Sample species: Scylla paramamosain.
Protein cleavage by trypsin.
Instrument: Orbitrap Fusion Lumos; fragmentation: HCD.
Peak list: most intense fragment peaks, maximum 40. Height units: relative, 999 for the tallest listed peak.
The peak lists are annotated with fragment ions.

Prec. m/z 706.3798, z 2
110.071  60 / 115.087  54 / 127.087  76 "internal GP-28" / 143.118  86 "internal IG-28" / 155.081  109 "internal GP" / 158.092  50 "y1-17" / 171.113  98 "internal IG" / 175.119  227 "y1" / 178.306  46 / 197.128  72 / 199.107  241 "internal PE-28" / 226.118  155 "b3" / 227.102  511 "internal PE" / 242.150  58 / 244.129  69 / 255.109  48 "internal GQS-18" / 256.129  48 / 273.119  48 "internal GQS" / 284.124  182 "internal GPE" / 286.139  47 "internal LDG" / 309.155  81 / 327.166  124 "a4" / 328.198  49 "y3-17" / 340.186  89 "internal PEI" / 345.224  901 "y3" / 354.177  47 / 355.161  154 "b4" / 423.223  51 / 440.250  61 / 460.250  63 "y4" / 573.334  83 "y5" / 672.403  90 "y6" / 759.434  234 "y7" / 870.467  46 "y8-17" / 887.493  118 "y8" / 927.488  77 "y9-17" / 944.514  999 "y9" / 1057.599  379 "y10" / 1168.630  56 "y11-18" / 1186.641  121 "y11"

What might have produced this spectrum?
AGPEIGQSVLDGIR
Match confidence: confident
Also possible: none close

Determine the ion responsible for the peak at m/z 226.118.
Peak at m/z 226.118, assigned b3: the first 3 residues (AGP), charge 1+.

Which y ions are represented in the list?
y1, y3, y4, y5, y6, y7, y8, y9, y10 and y11.

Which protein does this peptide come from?
Pro-resilin (O3P69_000298, A0AAW0UWU3), residues 116 to 129.

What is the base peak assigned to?
m/z: 944.514 | Ion: y9 | Description: the last 9 residues (GQSVLDGIR), charge 1+